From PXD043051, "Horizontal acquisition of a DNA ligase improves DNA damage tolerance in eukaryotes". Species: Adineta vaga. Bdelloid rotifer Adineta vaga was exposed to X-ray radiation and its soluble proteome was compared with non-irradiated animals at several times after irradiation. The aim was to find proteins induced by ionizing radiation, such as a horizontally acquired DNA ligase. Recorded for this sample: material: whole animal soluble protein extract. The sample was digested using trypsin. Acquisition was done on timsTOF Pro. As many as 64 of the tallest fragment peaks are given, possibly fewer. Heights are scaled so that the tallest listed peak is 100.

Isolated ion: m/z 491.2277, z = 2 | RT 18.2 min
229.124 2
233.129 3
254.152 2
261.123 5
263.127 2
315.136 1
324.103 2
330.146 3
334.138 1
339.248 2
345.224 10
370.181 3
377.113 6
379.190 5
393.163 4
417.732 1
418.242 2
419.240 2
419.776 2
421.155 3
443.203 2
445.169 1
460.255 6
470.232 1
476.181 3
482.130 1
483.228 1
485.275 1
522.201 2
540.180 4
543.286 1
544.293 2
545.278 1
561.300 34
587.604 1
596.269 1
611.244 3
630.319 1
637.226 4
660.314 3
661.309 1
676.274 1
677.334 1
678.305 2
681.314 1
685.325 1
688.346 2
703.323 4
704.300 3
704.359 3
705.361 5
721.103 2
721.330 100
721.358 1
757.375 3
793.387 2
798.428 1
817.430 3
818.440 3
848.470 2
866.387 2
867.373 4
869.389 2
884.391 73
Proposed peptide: PYC[+57.0215]TDVAR
Est. probability: 0.99
Calculated monoisotopic mass: 980.4386 Da; Precursor mass error: +2.3 ppm; Share of listed intensity explained: 75%; Observed mass: 980.441 Da; Order not fixed by the main ion series: V6-R8
Fragment matches: 721.330: y6; 884.391: y7; 561.300: y5; 345.224: y3; 377.113: internal C[+57.0215]TD; 460.255: y4; 261.123: b2; 393.163: a3; 867.373: y7-NH3; 637.226: b5; 703.323: y6-H2O; 233.129: a2; 421.155: b3; 476.181: internal C[+57.0215]TDV; 704.300: y6-NH3; 324.103: internal YC[+57.0215]; 522.201: b4; 866.387: y7-H2O; 543.286: y5-H2O